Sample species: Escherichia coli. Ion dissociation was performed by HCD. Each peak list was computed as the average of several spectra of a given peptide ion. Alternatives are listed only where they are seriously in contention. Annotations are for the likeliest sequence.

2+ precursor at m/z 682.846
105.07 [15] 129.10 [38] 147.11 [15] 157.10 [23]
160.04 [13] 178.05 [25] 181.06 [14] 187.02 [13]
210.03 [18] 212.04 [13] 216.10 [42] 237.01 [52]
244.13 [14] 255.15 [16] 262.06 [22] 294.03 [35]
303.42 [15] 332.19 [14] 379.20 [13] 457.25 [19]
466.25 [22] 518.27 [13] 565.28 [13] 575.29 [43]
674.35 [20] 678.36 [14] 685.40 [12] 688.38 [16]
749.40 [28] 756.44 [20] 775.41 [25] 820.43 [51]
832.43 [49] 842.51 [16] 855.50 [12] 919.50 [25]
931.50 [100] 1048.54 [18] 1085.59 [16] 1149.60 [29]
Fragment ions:
ion	m/z
y5	565.28
y6	678.36
y7	749.40
y8	820.43
y9	919.50
y10	1048.54
y11	1149.60
y11²⁺	575.29
b2	216.10
y7-CH4SO	685.40
y8-CH4SO	756.44
y9-CH4SO	855.50
y11-CH4SO	1085.59
int(GVS)	244.13
ID: SQTEVAAIM(ox)GVSR - very strong, 99%
Modified residues: oxidation on M9
Order not shown by the fragments: S1-Q2, M9-R13